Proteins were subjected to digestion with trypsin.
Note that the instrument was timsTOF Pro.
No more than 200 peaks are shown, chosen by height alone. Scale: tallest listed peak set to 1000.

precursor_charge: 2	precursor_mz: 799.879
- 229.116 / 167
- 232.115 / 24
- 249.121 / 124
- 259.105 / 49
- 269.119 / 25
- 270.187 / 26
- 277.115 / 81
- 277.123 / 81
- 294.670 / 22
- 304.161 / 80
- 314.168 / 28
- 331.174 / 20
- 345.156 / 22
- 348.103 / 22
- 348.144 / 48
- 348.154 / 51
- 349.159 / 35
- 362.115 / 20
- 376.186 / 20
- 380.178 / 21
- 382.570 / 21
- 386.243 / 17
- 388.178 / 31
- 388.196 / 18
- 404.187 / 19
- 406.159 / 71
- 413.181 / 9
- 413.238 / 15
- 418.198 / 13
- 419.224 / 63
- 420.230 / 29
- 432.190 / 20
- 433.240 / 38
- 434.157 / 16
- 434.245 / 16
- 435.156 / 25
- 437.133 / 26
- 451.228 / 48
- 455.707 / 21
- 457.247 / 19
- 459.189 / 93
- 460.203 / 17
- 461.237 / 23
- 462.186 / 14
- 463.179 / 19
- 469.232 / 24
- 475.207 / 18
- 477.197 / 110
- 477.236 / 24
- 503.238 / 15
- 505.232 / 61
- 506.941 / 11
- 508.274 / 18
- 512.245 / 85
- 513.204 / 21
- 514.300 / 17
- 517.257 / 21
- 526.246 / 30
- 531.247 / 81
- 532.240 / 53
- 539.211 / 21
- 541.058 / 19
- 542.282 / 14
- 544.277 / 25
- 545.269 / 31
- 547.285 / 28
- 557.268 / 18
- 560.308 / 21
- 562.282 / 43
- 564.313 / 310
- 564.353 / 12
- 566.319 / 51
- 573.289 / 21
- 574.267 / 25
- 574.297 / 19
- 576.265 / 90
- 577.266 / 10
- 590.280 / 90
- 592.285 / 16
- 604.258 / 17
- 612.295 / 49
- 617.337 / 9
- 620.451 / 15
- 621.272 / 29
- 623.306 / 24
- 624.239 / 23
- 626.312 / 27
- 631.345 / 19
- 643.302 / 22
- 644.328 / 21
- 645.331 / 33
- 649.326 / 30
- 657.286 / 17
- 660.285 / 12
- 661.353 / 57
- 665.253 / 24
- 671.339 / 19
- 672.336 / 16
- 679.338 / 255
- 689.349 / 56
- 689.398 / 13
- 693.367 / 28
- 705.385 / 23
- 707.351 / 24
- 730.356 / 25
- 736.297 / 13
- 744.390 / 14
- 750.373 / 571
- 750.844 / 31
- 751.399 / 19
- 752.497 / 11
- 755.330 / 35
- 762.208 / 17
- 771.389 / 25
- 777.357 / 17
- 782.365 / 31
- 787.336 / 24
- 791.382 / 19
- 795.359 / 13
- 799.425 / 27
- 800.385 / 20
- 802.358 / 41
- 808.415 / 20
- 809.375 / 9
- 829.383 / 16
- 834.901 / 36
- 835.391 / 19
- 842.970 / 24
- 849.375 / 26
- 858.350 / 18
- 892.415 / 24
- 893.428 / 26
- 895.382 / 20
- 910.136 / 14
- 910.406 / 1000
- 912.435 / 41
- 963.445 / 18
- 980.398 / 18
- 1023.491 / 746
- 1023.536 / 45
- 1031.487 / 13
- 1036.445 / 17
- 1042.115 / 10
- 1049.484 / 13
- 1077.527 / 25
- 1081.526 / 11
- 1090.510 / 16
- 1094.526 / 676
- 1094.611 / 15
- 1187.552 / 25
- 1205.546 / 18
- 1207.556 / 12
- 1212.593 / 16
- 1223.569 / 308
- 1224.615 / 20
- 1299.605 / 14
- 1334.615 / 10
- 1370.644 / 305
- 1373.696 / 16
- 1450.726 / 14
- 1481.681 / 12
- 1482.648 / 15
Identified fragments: 304.161 (y2), 451.228 (y3), 564.313 (y4), 679.338 (y5), 750.373 (y6), 910.406 (y7), 455.707 (y7++), 1023.491 (y8), 512.245 (y8++), 1094.526 (y9), 1223.569 (y10), 612.295 (y10++), 1370.644 (y11), 229.116 (b2), 376.186 (b3), 505.232 (b4), 576.265 (b5), 689.349 (b6), 849.375 (b7), 547.285 (y4-NH3), 503.238 (y8-H2O++), 1481.681 (y12-H2O), 1482.648 (y12-NH3), 671.339 (b6-H2O), 477.236 (a4), 661.353 (a6), 249.121 (int. EF-CO), 259.105 (int. EF-H2O), 277.115 (int. EF), 314.168 (int. EAL), 345.156 (int. ALC[Carbamidomethyl]), 348.154 (int. FEA), 406.159 (int. EFE), 461.237 (int. FEAL), 477.197 (int. EFEA), 577.266 (b5 isotope), 672.336 (b6-H2O isotope)
Call: VEFEALC[Carbamidomethyl]ADLFER
Assignment confidence: very high, 99%
Modified residues: carbamidomethylation on C7
Formula: C71H107N17O23S
Calculated monoisotopic mass: 1597.7446 Da
Explained intensity: 65%
Cleavages seen: 10 of 12
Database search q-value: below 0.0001
Residues the ladder does not order: V1-E2, E12-R13